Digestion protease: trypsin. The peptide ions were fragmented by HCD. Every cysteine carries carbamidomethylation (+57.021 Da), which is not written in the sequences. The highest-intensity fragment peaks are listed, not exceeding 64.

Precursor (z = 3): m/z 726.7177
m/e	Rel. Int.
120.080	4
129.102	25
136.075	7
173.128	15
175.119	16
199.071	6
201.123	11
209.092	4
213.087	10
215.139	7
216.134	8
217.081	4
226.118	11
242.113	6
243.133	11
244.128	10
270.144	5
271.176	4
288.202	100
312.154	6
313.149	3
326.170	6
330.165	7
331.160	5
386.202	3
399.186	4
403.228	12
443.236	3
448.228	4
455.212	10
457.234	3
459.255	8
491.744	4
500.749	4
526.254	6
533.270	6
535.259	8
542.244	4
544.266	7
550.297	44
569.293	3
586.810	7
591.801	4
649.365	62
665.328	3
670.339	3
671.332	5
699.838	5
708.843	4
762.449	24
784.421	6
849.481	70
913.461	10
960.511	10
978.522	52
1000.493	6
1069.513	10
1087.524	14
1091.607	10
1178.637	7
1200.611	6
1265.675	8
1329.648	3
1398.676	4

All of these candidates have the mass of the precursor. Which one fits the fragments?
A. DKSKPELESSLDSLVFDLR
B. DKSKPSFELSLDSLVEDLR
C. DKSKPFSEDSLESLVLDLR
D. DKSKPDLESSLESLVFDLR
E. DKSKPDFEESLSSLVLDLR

Answer: D, DKSKPDLESSLESLVFDLR. b and y ions with a match: 13 for A, 6 for B, 6 for C, 26 for D and 7 for E.

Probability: 98%
Annotated peaks:
m/z 120.08: imm. F
m/z 173.13: int SL-CO
m/z 175.12: y1
m/z 199.07: int ES-H2O
m/z 201.12: int SL
m/z 213.09: int PD
m/z 215.14: int LE-CO
m/z 216.13: a2
m/z 217.08: int ES
m/z 226.12: b2-H2O
m/z 243.13: int LE
m/z 244.13: b2
m/z 270.14: b5-NH3 2+
m/z 271.18: y2-NH3
m/z 288.20: y2
m/z 312.15: int LES-H2O
m/z 313.15: b3-H2O
m/z 326.17: int PDL
m/z 330.17: int LES
m/z 331.16: b3
m/z 386.20: y3-NH3
m/z 403.23: y3
m/z 448.23: b8-H2O 2+
m/z 455.21: int PDLE
m/z 457.23: b8 2+
m/z 459.26: b4
m/z 491.74: b9-H2O 2+
m/z 500.75: b9 2+
m/z 533.27: y4-NH3
m/z 535.26: b10-H2O 2+
m/z 542.24: int PDLES
m/z 544.27: b10 2+
m/z 550.30: y4
m/z 591.80: b11-H2O 2+
m/z 649.37: y5
m/z 665.33: b12 2+
m/z 671.33: b6
m/z 699.84: b13-H2O 2+
m/z 708.84: b13 2+
m/z 762.45: y6
m/z 784.42: b7
m/z 849.48: y7
m/z 913.46: b8
m/z 960.51: y8-H2O
m/z 978.52: y8
m/z 1000.49: b9
m/z 1069.51: b10-H2O
m/z 1087.52: b10
m/z 1091.61: y9
m/z 1178.64: y10
m/z 1200.61: b11
m/z 1265.68: y11
m/z 1329.65: b12
m/z 1398.68: b13-H2O